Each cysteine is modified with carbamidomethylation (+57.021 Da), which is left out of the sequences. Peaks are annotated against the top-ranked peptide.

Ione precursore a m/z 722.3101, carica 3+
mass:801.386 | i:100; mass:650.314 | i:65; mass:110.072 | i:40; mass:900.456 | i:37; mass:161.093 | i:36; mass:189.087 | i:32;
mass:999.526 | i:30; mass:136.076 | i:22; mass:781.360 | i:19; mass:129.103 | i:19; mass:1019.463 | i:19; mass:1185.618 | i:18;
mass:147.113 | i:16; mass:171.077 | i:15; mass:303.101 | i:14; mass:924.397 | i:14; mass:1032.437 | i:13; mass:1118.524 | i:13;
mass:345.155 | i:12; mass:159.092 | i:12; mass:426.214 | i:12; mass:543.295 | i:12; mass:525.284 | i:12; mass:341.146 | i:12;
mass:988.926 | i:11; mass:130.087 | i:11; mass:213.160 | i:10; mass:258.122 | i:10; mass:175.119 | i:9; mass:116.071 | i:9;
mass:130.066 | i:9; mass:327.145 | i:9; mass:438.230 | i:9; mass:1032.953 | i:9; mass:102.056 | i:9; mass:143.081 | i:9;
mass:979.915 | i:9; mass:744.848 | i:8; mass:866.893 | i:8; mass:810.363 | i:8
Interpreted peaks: 147.113 -> y1 +K, 438.230 -> y3 +QY, 650.314 -> y5 +PD, 781.360 -> y6 +M, 1019.463 -> y8 +TH, 1118.524 -> y9 +V, 866.893 -> y14(2+), 924.397 -> y15(2+) +D, 988.926 -> y16(2+) +E, 1032.437 -> y17(2+) +S, 189.087 -> b2 +TS, 129.103 -> y1-H2O, 130.087 -> y1-NH3, 979.915 -> y16-H2O(2+), 171.077 -> b2-H2O, 161.093 -> a2, 341.146 -> int. PDQ, 102.056 -> Imm-E, 110.072 -> Imm-H, 136.076 -> Imm-Y
First choice: TSEDNMTHMVTHMPDQYK [99%]
PTMs: none
Molecular formula: C89H137N25O32S3
Calculated mass: 2163.9024 Da
Mass error: +2.8 ppm
Intensity explained: 53%
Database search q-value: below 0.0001
Protein: Rho GTPase-activating protein 21 (ARHGAP21, Q5T5U3)
Order taken from the database: N5-M9, T11-H12, P14-D15, Q16-Y17

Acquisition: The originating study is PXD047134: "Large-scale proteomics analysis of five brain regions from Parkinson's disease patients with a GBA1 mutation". The sample was prepared from Homo sapiens. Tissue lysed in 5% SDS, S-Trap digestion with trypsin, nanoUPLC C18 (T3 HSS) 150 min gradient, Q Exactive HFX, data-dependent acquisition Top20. Sample conditions: material: brain tissue; clinical group: idiopathic Parkinson's disease. Protease for the digest: trypsin. The peptide ions were fragmented by HCD.